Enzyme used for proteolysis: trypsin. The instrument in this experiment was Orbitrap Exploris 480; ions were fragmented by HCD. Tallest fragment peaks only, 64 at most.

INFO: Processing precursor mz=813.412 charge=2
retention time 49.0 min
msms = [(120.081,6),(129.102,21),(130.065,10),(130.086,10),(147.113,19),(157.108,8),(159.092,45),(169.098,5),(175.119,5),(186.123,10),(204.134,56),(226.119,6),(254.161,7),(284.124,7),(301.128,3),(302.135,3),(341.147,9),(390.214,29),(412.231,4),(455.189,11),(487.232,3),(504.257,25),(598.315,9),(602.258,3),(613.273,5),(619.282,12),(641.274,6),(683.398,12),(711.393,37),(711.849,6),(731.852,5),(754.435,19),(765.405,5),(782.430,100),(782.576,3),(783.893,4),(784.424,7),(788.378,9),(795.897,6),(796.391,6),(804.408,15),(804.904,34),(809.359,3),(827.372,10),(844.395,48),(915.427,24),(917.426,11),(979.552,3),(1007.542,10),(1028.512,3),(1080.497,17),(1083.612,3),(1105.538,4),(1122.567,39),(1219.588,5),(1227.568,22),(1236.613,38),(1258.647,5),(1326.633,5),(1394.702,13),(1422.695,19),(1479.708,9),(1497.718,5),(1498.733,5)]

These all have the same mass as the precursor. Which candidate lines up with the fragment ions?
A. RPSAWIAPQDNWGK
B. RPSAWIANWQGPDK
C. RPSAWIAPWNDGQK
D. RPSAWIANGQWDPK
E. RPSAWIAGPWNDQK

The answer is A. Matched b and y ions: 19 for A, 10 for B, 10 for C, 10 for D and 12 for E.

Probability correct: 99%
Ions assigned:
147.113  y1 +K
204.134  y2 +G
390.214  y3 +W
504.257  y4 +N
619.282  y5 +D
844.395  y7 +PQ
915.427  y8 +A
1028.512  y9 +I
254.161  b2 +RP
412.231  b4 +SA
598.315  b5 +W
711.393  b6 +I
782.430  b7 +A
1007.542  b9 +PQ
1122.567  b10 +D
1236.613  b11 +N
1422.695  b12 +W
711.849  b12++
1479.708  b13 +G
129.102  y1-H2O
130.086  y1-NH3
186.123  y2-H2O
487.232  y4-NH3
602.258  y5-NH3
827.372  y7-NH3
765.405  b7-NH3
1105.538  b10-NH3
1219.588  b11-NH3
731.852  b13-NH3++
683.398  a6
754.435  a7
979.552  a9
1394.702  a12
804.408  parent-H2O++
804.904  parent-NH3++
169.098  int(AP)
226.119  int(PQ)
301.128  int(NW)
341.147  int(PQD)
455.189  int(PQDN)
159.092  W immonium